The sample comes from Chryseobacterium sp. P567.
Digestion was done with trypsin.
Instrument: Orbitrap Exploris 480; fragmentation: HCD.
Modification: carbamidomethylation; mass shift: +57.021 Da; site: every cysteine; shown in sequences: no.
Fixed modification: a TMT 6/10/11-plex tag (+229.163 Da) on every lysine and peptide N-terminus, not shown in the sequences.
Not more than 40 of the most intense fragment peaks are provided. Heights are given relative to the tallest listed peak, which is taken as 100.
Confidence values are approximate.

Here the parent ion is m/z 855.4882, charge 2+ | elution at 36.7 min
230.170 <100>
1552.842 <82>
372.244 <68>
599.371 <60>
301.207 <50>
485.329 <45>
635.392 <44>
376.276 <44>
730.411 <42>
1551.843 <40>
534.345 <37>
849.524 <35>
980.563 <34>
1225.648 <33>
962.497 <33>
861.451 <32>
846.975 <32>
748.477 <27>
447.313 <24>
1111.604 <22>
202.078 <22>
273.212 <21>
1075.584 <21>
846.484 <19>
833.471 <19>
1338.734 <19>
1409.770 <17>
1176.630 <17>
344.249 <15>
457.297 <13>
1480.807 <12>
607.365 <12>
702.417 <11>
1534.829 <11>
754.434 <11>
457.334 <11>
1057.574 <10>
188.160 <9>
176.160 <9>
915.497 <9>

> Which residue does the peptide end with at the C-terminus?
That is lysine (K).

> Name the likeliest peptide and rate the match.
AALNMMTLTSAK
Estimated confidence: confident, 99%

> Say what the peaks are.
230.17 tag ion; 372.24 b(2); 599.37 b(4); 301.21 b(1); 485.33 b(3); 635.39 y(4); 376.28 y(1); 730.41 b(5); 534.35 y(3); 849.52 y(6); 980.56 y(7); 1225.65 y(9); 962.50 b(7); 861.45 b(6); 846.98 parent-NH3²⁺; 748.48 y(5); 447.31 y(2); 1111.60 y(8); 273.21 a(1); 1075.58 b(8); 846.48 parent-H2O²⁺; 1338.73 y(10); 1409.77 y(11); 1176.63 b(9); 344.25 a(2); 702.42 a(5); 457.33 a(3); 1057.57 b(8)-H2O

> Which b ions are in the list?
b1, b2, b3, b4, b5, b6, b7, b8 and b9.

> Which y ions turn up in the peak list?
y1, y2, y3, y4, y5, y6, y7, y8, y9, y10 and y11.